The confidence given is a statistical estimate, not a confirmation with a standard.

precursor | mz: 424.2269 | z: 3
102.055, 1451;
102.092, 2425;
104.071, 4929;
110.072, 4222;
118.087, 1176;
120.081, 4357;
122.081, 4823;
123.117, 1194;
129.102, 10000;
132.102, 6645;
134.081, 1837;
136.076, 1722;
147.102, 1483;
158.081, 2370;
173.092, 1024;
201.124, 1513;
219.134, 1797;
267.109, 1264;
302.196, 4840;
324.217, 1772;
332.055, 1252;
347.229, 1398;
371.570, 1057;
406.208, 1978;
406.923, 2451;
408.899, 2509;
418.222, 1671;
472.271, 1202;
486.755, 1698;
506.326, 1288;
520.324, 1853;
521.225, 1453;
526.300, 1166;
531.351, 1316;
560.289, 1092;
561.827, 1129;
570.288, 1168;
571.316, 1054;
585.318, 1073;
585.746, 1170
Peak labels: immonium E = 102.06; immonium H = 110.07; y1 = 132.10; y2-H2O = 201.12; y2 = 219.13; b2 = 267.11; y3 = 347.23; parent-H2O³⁺ = 418.22; y5 = 531.35; b10²⁺ = 570.29
Peptide candidates:
* HEKDTEAIKSL 99%
Calculated mass: 1269.6565 Da | Cleavages seen: 5 of 10 | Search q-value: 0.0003 | Organism: Homo sapiens

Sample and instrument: The sample analysed here came from Homo sapiens. The peptides went into the measurement without being digested by a protease. Fragmentation was carried out by HCD, with Q Exactive as the instrument.